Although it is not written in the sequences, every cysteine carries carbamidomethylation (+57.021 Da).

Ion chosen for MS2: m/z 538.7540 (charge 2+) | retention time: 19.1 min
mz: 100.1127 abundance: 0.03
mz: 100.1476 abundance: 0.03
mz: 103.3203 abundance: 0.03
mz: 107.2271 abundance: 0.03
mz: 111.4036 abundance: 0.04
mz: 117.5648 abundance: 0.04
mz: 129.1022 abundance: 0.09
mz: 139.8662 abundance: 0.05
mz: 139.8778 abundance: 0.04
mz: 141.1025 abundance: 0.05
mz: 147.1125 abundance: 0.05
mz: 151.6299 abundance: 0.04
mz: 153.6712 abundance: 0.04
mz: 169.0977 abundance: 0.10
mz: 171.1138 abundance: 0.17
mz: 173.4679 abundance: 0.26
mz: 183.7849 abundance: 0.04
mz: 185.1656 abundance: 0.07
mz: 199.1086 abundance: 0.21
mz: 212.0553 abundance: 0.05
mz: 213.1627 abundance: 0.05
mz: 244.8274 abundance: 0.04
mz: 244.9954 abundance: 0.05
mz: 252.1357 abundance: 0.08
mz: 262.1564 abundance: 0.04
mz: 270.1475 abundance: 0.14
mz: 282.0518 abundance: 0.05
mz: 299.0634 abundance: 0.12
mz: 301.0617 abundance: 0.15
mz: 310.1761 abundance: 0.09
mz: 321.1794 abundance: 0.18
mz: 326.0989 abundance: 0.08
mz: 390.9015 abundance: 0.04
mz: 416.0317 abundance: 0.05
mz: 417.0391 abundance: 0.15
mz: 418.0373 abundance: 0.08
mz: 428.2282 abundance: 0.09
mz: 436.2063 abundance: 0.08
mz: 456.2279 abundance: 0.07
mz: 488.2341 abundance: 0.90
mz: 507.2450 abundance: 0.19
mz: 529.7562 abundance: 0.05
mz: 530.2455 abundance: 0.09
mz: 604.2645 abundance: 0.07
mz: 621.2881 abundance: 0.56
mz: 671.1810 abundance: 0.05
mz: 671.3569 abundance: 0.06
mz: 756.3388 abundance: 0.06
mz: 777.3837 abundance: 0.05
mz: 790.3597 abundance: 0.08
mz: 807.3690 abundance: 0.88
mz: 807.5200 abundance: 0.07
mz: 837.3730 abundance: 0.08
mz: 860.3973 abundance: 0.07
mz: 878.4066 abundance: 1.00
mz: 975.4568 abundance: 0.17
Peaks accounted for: 878.41 y8; 488.23 y9^2; 807.37 y7; 621.29 y6; 199.11 b2; 507.25 y5; 321.18 y3; 171.11 a2; 975.46 y9; 270.15 b3; 169.10 int(PA); 129.10 y1-H2O; 530.25 parent-NH3^2; 252.14 b3-H2O; 436.21 y4; 860.40 y8-H2O; 456.23 b4; 604.26 y6-NH3; 756.34 b7; 147.11 y1; 141.10 int(PA-CO); 529.76 parent-H2O^2
Proposed sequence: TPAWNADSSK
Estimated confidence: very strong, 99%
Modifications: none
Formula: C46H69N13O17
Precursor mass error: +0.0 ppm
Cleavages seen: 8 of 9
Source protein: Transcription elongation factor SPT5 (spt5, B6JZQ2)
Taxon: Schizosaccharomyces japonicus

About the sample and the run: This one is from Schizosaccharomyces japonicus. The study asks which proteins stably or transiently associate with the nuclear poly(A)-binding protein Pab2 in fission yeast Schizosaccharomyces japonicus, as part of work on Pab2's role in centromeric heterochromatin. Biotinylated proteins from a strain expressing Pab2-TurboID were compared with those from the untagged parental strain. Sample details: material: vegetative cells; genotype: Pab2-TurboID fusion; treatment: bait: Pab2-TurboID proximity labeling; extract: streptavidin enrichment of biotinylated proteins. Peptides were produced with trypsin as the protease. MS instrument: Orbitrap Fusion | fragmentation: HCD.